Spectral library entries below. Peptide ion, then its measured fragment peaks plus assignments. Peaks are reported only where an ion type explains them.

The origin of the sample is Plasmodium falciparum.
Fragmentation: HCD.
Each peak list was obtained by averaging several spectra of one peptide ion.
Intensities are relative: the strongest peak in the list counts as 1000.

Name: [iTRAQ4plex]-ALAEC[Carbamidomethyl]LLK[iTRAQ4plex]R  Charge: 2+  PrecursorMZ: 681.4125
145.109		492 cleaved tag
175.119		693 y1
188.151		435 a1
216.146		719 b1
301.237		142 a2
329.231		489 b2
400.268		477 b3
447.316		163 y2
529.311		413 b4
560.400		190 y3
573.842		121 y8²⁺
594.361		141 b8²⁺
672.411		198 prec-H2O²⁺
672.903		467 prec-NH3²⁺
673.485		190 y4
689.342		182 b5
802.427		172 b6
816.492		111 y5-NH3
833.517		665 y5
962.559		635 y6
1016.574		116 y7-NH3
1033.596		1000 y7
1146.681		894 y8
1187.709		162 b8
Certainty: 99%

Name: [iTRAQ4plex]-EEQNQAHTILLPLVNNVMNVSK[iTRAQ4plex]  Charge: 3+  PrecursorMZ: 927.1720
110.071		491 immonium H
145.108		265 cleaved tag
183.149		236 LP-CO internal
211.144		329 LP internal
229.093		154 NN internal
274.152		107 b1
291.215		574 y1
328.161		180 VNN internal
378.247		528 y2
477.316		175 y3
491.229		634 b7²⁺
532.748		990 b8-H2O²⁺
541.753		1000 b8²⁺
589.290		445 b9-H2O²⁺
591.359		250 y4
598.296		296 b9²⁺
645.296		129 b4
654.838		282 b10²⁺
722.399		334 y5
773.355		309 b5
844.392		529 b6
1049.553		121 y8
1358.758		98 y11
Certainty: 99%

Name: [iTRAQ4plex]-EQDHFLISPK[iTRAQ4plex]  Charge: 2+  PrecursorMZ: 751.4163
110.072		276 immonium H
145.109		428 cleaved tag
246.158		85 a1
274.153		134 b1
291.216		647 y1
388.270		1000 y2
402.212		101 b2
457.292		80 y3-H2O
475.302		476 y3
517.240		596 b3
588.386		140 y4
606.339		114 y9-NH3²⁺
626.304		171 a4
654.300		366 b4
701.471		153 y5
773.374		130 a5
801.368		304 b5
848.545		101 y6
914.453		257 b6
985.599		107 y7
1027.539		83 b7
Certainty: 99%

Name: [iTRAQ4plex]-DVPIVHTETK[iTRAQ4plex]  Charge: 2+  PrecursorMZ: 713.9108
110.071		143 immonium H
145.108		136 cleaved tag
183.149		107 PI-CO internal
211.144		159 PI internal
237.135		70 VH internal
260.136		1000 b1
291.215		319 y1
310.213		106 VPI internal
331.210		292 a2
359.205		699 b2
371.205		77 y5-H2O²⁺
380.210		114 y5²⁺
392.263		443 y2
420.739		70 y6-H2O²⁺
429.744		81 y6²⁺
447.272		64 PIVH internal
456.258		230 b3
503.296		99 y3-H2O
521.306		275 y3
525.807		94 y8-H2O²⁺
534.813		441 y8²⁺
541.348		113 a4
569.343		450 b4
584.347		234 y9²⁺
604.343		73 y4-H2O
622.354		756 y4
640.416		65 a5
668.411		251 b5
704.909		78 prec-H2O²⁺
741.402		157 y5-H2O
759.413		861 y5
858.482		417 y6
971.566		126 y7
1050.608		105 y8-H2O
1068.619		806 y8
1167.687		99 y9
Certainty: 99%

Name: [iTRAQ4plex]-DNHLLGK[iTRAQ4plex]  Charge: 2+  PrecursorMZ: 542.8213
110.072		201 immonium H
145.108		127 cleaved tag
224.115		36 NH-CO internal
251.151		38 HL internal
252.110		109 NH internal
260.136		202 b1
291.215		245 y1
346.186		34 a2
348.237		776 y2
356.237		63 y5²⁺
365.194		64 NHL internal
374.180		189 b2
404.745		33 y6-NH3²⁺
413.258		62 y6²⁺
461.322		1000 y3
483.245		472 a3
494.212		37 b3-NH3
511.239		554 b3
533.817		141 prec-H2O²⁺
534.310		278 prec-NH3²⁺
574.406		604 y4
596.329		130 a4
624.324		302 b4
711.465		171 y5
737.408		108 b5
825.508		132 y6
Certainty: 99%

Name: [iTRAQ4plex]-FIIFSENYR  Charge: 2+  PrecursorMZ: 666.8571
102.055		192 immonium E
136.076		849 immonium Y
145.109		1000 cleaved tag
158.093		155 y1-NH3
175.120		586 y1
264.185		205 a1
292.180		718 b1
405.264		533 b2
452.228		195 y3
518.349		225 b3
815.373		542 y6
928.458		506 y7
1041.544		404 y8
Certainty: 99%